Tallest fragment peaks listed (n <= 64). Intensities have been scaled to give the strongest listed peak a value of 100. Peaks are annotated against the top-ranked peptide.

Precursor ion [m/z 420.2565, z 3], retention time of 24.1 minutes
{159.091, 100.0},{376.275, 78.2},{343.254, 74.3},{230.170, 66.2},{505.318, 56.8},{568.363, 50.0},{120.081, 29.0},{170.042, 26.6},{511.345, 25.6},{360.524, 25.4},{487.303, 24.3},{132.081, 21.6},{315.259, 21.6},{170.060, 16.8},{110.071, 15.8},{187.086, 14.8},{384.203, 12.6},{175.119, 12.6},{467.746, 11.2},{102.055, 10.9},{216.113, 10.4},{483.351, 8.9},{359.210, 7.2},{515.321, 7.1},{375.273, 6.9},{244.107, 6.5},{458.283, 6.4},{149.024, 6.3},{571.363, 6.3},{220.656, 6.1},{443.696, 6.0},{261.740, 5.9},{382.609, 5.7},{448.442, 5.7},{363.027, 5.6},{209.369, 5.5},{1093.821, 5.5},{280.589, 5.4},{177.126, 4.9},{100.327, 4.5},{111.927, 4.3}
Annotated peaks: 159.091 immonium W | 376.275 y1 | 343.254 b1 | 230.170 tag ion | 505.318 y2 | 568.363 b4 | 511.345 b3 | 487.303 y2-H2O | 315.259 a1 | 102.055 immonium E | 216.113 internal-GW-CO | 483.351 a3 | 244.107 internal-GW
Suggested sequence: (tmt)-LPAGWEK(tmt) [0.98]
Mods: a TMT 6/10/11-plex tag on the N-terminus and a TMT 6/10/11-plex tag on K7
Formula: C54[13C]8H97N11[15N]2O14
Error: -0.8 ppm
Share of listed intensity explained: 65%
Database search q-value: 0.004
Residues the ladder does not order: P2-A3

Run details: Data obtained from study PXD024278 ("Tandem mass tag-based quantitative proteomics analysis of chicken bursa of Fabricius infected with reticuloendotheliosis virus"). The sample was obtained from Gallus gallus. Bursa ground in liquid nitrogen, TCA/acetone precipitation, SDS lysis, trypsin digestion, TMT labelling and pooling, high-pH reversed-phase fractionation into 6 fractions; nanoLC (EASY-nLC 1000) Q Exactive Plus DDA. Recorded for this sample: strain: specific-pathogen-free chicken; material: bursa of Fabricius; fraction: 8. Digestion of the proteins employed trypsin. Spectra were recorded on Q Exactive Plus using HCD fragmentation.